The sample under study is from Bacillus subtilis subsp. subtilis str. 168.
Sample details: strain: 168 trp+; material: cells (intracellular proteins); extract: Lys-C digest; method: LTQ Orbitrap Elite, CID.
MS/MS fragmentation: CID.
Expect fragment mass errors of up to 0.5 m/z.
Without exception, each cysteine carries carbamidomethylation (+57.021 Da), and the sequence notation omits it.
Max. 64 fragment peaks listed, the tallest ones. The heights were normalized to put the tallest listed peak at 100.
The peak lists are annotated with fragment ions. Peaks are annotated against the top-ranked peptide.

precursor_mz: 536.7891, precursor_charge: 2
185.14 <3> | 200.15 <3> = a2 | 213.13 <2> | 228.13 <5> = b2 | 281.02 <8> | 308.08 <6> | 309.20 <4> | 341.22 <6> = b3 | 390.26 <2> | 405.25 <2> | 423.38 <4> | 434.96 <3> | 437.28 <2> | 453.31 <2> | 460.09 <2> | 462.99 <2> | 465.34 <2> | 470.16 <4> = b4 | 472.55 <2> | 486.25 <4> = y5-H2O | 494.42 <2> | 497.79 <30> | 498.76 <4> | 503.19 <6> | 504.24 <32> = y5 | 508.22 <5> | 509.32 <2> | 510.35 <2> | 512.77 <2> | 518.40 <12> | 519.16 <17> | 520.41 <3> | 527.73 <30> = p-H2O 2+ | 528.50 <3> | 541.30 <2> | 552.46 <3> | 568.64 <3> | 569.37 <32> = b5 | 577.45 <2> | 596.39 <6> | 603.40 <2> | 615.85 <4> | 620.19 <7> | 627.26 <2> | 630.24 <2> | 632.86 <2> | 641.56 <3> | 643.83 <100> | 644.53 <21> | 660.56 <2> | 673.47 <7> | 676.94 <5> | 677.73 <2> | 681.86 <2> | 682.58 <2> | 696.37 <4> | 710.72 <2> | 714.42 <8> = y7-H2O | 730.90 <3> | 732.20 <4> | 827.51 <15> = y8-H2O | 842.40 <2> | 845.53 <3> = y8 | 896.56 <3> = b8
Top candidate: NLIEVPMVGT [confident, 99%]
PTMs: none | Chemical formula: C47H81N11O15S | Monoisotopic mass: 1071.5634 Da | Error: +0.2 ppm | Share of listed intensity explained: 31% | From protein: Small ribosomal subunit protein uS5 (rpsE, P21467) | Location: 70-79 | Taxon: Bacillus subtilis | Precursor neutral mass: 1071.564 Da | Cleavage: one end was not made by the enzyme